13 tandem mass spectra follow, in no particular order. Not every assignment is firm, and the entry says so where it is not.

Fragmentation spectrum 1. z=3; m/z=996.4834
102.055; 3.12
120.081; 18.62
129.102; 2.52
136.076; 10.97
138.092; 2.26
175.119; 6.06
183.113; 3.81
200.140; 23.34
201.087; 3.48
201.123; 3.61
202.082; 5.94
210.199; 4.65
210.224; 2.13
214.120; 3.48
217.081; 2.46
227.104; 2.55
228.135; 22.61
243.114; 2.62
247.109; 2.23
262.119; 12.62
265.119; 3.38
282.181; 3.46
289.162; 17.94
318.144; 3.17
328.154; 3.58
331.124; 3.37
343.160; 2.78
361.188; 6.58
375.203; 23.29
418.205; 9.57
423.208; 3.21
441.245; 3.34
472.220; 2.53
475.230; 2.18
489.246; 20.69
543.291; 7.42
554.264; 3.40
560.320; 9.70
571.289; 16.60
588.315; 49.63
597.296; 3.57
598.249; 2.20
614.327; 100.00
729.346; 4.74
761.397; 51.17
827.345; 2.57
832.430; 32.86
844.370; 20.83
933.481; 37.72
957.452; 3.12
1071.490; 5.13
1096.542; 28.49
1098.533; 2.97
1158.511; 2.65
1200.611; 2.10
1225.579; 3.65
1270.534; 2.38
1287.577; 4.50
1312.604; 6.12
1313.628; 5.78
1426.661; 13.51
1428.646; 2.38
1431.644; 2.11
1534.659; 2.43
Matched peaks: -
Top candidate: no reliable match

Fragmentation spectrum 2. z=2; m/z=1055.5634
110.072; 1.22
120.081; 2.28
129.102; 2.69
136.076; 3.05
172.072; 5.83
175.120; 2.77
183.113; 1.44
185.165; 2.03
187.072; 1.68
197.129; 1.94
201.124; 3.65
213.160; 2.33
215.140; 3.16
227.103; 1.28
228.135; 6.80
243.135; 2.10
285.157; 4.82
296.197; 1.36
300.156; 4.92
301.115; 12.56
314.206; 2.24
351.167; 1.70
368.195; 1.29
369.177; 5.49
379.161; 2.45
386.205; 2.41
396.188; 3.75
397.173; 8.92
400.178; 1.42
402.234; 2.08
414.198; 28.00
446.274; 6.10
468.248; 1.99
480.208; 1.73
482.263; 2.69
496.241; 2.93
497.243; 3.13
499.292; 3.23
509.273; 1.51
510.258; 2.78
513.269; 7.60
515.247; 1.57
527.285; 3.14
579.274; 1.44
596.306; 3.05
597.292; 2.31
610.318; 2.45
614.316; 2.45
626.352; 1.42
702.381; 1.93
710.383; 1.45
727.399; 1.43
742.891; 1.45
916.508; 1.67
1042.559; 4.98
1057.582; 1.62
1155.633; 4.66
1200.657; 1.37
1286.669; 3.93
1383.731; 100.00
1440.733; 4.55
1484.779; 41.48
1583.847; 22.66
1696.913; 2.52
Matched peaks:
internal NG 172.07
y1 175.12
internal VT-H2O 183.11
internal IV-CO 185.17
internal GE 187.07
internal IT-H2O 197.13
internal VT 201.12
internal IV 213.16
internal IT 215.14
b2 228.14
internal EI 243.14
b3 285.16
internal IVT-H2O 296.20
internal GEI 300.16
internal NGE 301.12
internal IVT 314.21
a4 386.21
b4-H2O 396.19
b4-NH3 397.17
b4 414.20
y4 446.27
b5-H2O 509.27
b5-NH3 510.26
y10-NH3++ 513.27
b5 527.29
b6 626.35
b7-NH3 710.38
b7 727.40
y14++ 742.89
y10 1042.56
y11 1155.63
y12 1286.67
y13 1383.73
y14 1484.78
y15 1583.85
y16 1696.91
Top candidate: INGEIVTPMLN[Ammonia-loss]GSILEGITR (favoured, 65%)

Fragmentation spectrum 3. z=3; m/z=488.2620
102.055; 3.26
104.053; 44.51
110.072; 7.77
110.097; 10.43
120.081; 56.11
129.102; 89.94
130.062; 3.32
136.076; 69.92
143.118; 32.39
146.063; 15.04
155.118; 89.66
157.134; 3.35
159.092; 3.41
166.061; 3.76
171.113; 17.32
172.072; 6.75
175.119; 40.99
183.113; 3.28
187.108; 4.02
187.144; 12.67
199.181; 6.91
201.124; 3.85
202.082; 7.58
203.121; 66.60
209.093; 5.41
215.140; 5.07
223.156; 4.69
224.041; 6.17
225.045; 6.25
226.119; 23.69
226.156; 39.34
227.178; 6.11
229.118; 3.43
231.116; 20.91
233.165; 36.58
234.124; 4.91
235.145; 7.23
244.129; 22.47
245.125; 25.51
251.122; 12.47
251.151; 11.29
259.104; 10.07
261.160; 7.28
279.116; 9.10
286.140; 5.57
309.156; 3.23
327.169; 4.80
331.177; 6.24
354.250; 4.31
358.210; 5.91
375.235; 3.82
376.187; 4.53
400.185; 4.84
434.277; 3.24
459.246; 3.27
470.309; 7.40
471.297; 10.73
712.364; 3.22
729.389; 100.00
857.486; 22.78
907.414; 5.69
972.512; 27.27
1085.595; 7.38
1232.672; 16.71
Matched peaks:
imm. M 104.05
imm. F 120.08
y1 175.12
a2 203.12
b2 231.12
y2-NH3 245.13
y3-NH3 358.21
y3 375.24
internal FID 376.19
y6-NH3 712.36
y6 729.39
y7 857.49
y8 972.51
y9 1085.60
y10 1232.67
Top candidate: VMFIDKPE[Methyl]NLSR (probable, 85%)
Chemical formula: C65H107N17O19S; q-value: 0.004

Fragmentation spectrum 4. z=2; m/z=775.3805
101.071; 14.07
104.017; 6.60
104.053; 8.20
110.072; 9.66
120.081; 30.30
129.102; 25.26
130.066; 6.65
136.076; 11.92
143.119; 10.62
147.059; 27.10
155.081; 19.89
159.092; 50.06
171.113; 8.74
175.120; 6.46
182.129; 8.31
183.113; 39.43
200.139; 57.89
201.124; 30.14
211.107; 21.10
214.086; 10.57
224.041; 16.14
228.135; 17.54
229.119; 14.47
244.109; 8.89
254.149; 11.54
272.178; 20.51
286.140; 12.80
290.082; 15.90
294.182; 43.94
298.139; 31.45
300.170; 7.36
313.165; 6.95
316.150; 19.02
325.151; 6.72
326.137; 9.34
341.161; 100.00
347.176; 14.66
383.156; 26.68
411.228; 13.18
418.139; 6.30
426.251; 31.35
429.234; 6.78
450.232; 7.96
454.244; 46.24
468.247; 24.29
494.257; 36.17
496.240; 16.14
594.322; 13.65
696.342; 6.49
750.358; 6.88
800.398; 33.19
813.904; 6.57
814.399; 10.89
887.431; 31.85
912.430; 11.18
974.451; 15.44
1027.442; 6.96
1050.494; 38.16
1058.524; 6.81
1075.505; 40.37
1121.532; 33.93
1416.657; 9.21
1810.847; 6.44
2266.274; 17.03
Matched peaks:
y1-H2O 129.10
imm. Y 136.08
a2 201.12
b2-H2O 211.11
internal GVA 228.14
b2 229.12
internal PGV 254.15
b3-H2O 298.14
b3 316.15
y3 347.18
b4-H2O 411.23
b4 429.23
y8 800.40
y9 887.43
y10 1050.49
y11 1121.53
Top candidate: DLSLAYSPGVAEPCK (probable, 90%)

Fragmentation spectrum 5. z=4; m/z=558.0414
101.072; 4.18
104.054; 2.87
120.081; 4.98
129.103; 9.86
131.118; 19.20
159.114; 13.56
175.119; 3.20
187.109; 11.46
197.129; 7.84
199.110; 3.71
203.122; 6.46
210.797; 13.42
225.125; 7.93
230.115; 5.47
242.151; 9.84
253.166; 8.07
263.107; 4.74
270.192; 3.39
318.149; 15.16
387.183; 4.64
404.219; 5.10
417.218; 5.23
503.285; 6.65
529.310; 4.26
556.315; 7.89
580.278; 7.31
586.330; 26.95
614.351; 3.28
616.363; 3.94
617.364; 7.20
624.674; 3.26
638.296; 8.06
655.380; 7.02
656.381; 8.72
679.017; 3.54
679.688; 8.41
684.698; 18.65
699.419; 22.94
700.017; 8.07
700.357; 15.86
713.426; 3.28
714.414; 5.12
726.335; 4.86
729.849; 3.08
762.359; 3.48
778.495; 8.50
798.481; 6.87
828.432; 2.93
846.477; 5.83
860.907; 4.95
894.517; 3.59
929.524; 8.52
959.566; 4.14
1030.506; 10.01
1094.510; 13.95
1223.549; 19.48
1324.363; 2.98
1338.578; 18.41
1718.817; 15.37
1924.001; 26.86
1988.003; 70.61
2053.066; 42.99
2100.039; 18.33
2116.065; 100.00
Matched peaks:
imm. Q 101.07
imm. M 104.05
imm. F 120.08
y2-CH4SO 199.11
b2-NH3 225.13
b2 242.15
y2 263.11
y11++ 726.34
b7 778.50
y8-CH4SO 1030.51
y8 1094.51
y9 1223.55
y10 1338.58
y14 1718.82
y16-CH4SO 1924.00
y16 1988.00
y17 2116.07
Top candidate: IQLRPVAIDEERFENRPM[Oxidation] (probable, 90%)
Chemical formula: C96H157N29O30S; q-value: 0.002

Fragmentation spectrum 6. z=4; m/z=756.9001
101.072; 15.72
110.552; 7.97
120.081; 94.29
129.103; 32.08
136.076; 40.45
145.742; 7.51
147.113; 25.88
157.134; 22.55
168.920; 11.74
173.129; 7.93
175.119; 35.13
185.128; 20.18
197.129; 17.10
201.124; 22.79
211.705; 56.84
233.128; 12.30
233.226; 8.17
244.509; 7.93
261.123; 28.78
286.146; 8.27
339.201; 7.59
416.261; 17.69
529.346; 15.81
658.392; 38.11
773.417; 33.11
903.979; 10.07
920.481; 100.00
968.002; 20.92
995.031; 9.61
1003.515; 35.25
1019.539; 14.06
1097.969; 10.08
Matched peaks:
imm. Q 101.07
imm. F 120.08
imm. Y 136.08
y1 175.12
a2 233.13
b2 261.12
y2-NH3 286.15
y3 416.26
y4 529.35
y5 658.39
y6 773.42
b16++ 903.98
y7 920.48
b17++ 968.00
b18++ 1003.52
y8 1019.54
Top candidate: PYIQQKPDIVIHTTGDQAVFDELLQR (probable, 90%)
Chemical formula: C136H214N36O42; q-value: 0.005

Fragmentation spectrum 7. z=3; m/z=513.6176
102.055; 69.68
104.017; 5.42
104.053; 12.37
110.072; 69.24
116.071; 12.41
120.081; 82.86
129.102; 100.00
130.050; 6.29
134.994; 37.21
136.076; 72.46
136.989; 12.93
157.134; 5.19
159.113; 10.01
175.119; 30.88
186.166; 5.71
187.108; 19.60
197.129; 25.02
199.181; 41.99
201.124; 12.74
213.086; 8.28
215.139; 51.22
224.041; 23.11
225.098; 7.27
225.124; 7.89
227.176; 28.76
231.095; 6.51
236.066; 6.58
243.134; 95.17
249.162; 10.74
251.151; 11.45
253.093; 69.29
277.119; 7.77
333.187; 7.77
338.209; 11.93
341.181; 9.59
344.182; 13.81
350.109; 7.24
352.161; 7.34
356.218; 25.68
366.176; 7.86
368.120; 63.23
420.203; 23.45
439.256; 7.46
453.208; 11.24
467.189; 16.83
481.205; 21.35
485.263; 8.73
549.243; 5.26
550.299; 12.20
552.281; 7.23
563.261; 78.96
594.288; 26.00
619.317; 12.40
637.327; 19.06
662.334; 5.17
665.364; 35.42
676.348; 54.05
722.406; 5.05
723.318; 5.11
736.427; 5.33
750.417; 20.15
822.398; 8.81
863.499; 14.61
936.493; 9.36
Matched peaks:
imm. E 102.06
imm. M 104.05
imm. H 110.07
y1 175.12
y3 420.20
b5 550.30
y4 563.26
b6-H2O 619.32
b6 637.33
y5 676.35
b7 750.42
b8 863.50
Top candidate: GELHLSILIE[Methyl]NMR (probable, 90%)
Chemical formula: C67H115N19O20S; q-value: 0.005

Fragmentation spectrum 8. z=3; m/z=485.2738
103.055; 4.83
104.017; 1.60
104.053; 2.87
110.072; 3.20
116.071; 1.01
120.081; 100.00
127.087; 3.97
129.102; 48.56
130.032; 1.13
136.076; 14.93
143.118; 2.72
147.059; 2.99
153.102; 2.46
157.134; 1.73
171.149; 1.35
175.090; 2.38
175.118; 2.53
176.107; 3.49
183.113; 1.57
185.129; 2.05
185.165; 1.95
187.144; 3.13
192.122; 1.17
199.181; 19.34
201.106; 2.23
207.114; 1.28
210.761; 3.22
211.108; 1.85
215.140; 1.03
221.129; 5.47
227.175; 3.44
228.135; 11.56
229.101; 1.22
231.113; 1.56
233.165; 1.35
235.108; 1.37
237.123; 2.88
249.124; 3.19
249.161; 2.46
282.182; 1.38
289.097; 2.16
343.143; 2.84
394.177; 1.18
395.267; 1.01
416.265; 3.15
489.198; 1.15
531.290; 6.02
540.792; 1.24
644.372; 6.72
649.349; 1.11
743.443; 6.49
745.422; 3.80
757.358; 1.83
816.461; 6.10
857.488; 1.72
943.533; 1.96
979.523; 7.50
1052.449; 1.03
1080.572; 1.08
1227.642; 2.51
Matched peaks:
imm. F 120.08
y1-H2O 129.10
imm. Y 136.08
a2 199.18
internal YA-CO 207.11
internal FT-CO 221.13
b2 227.18
internal FT-H2O 231.11
internal YA 235.11
internal FT 249.12
y9++ 540.79
y6 745.42
y7 816.46
y8 979.52
y9 1080.57
y10 1227.64
Top candidate: LIFTYAGE[Methyl]RLEK (outside chance, 15%); else LIFTYAGERLE[Methyl]K (outside chance, 15%); else LIFTYAGER[Methyl]LEK (outside chance, 10%)
The doubt is over which residue is modified.

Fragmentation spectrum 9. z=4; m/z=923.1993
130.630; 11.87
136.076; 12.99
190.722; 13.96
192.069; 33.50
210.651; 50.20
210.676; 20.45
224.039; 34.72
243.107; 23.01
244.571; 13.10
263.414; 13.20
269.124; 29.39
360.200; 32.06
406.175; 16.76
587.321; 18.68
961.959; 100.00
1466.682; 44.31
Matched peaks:
imm. Y 136.08
b2 243.11
y4 360.20
b3 406.18
y6 587.32
y19++ 961.96
Top candidate: NQYPHQTLTASGEAVGLPEGQMGNSEVGHLNIGAGR (uncertain, 60%)

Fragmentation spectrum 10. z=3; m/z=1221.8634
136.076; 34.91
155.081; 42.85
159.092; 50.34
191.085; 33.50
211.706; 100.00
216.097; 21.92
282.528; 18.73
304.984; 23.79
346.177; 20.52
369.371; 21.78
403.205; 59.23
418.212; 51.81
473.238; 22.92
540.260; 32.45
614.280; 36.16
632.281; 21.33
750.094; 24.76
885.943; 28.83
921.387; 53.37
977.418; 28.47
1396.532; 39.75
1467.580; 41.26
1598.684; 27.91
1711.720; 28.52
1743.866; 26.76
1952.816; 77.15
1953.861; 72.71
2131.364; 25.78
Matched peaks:
imm. Y 136.08
internal PG 155.08
imm. W 159.09
a2 191.09
internal TN 216.10
y3 346.18
y4 403.21
y5 540.26
b6-H2O 614.28
b6 632.28
y8 921.39
y12 1396.53
y13 1467.58
b14 1598.68
b15 1711.72
y18 1952.82
Top candidate: SMGGLWVDYDQMTNIPGLFAAGEC[+71.0371]DYSMHGGNR (probable, 90%)

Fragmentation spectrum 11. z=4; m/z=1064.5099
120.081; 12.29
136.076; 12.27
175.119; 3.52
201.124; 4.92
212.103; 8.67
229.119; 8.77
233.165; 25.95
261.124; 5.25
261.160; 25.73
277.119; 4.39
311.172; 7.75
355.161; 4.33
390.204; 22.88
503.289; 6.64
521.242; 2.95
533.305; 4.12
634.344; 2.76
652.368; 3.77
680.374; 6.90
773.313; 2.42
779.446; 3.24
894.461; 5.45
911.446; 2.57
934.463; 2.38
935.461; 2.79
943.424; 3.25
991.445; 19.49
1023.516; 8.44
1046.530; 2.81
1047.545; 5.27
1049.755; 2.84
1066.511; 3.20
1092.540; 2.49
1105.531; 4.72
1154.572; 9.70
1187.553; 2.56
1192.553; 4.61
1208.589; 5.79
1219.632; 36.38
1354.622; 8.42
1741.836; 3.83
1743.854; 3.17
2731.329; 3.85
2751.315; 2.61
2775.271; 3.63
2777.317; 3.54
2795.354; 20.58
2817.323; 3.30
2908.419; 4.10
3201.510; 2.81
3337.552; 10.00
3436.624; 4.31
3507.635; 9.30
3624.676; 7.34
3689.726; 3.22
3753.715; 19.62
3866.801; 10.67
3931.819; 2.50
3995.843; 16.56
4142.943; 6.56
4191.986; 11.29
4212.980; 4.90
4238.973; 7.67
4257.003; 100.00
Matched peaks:
imm. F 120.08
imm. Y 136.08
a2 201.12
b2 229.12
b6 652.37
y7 991.45
b20++ 1092.54
y10 1354.62
Top candidate: EVLPNVPAVAVFDTAFHQTM[Oxidation]PEQSYLYSLPYEYYEK (uncertain, 60%)

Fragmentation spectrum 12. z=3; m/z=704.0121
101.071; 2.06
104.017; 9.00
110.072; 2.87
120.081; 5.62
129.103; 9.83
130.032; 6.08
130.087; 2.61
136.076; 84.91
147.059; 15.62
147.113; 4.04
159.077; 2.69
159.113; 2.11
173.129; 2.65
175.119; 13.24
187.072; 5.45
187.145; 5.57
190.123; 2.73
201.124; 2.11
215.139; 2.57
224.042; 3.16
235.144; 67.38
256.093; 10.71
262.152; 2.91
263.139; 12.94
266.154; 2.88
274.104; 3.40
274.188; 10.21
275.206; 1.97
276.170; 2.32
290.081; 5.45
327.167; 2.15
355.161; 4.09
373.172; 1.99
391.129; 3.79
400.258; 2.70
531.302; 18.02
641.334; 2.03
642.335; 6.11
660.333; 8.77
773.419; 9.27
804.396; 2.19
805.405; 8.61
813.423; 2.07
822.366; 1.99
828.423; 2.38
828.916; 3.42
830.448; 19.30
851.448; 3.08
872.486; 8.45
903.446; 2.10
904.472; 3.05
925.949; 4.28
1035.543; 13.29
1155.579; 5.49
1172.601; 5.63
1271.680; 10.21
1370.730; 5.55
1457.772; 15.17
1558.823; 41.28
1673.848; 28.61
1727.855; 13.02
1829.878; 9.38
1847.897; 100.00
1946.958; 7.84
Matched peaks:
imm. Y 136.08
internal DA-CO 159.08
y1 175.12
internal DA 187.07
a2 235.14
b2 263.14
y4++ 266.15
internal C[+71.0371]D 290.08
internal C[+71.0371]DT 391.13
y4 531.30
y7-NH3 813.42
y15-H2O++ 828.42
y15-NH3++ 828.92
y7 830.45
y10-NH3 1155.58
y10 1172.60
y11 1271.68
y12 1370.73
y13 1457.77
y14 1558.82
y15 1673.85
y16-H2O 1829.88
y16 1847.90
y17 1946.96
Top candidate: YVC[+71.0371]DTSVVLNDALDE[+14.0157]GRR (outside chance, 25%); else YVC[+71.0371]DTSVVLNDALDEGR[+14.0157]R (outside chance, 15%)
The doubt is over which residue is modified.

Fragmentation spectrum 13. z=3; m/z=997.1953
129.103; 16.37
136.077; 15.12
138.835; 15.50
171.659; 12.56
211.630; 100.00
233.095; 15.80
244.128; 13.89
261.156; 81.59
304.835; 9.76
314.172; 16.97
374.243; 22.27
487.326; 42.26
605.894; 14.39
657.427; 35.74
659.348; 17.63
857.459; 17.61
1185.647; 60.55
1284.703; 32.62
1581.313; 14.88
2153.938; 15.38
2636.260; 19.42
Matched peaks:
y1-H2O 129.10
y2-NH3 244.13
y2 261.16
internal LEA 314.17
y3 374.24
y4 487.33
y6 657.43
y11 1185.65
y12 1284.70
Top candidate: TM[Oxidation]LEAIIQSSDEAISVVDENGIGLLINK as its M+1 isotope (uncertain, 60%)

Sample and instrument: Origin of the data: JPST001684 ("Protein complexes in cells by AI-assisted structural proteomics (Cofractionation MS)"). The sample was taken from Bacillus subtilis subsp. subtilis str. 168. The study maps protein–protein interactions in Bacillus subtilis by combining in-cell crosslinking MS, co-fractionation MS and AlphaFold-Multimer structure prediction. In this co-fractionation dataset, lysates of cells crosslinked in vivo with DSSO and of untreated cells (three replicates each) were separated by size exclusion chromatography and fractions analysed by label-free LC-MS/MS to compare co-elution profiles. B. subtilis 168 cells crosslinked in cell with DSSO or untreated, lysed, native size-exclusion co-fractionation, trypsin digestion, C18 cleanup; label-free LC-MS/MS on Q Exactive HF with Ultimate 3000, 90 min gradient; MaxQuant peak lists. Proteins were proteolysed with trypsin.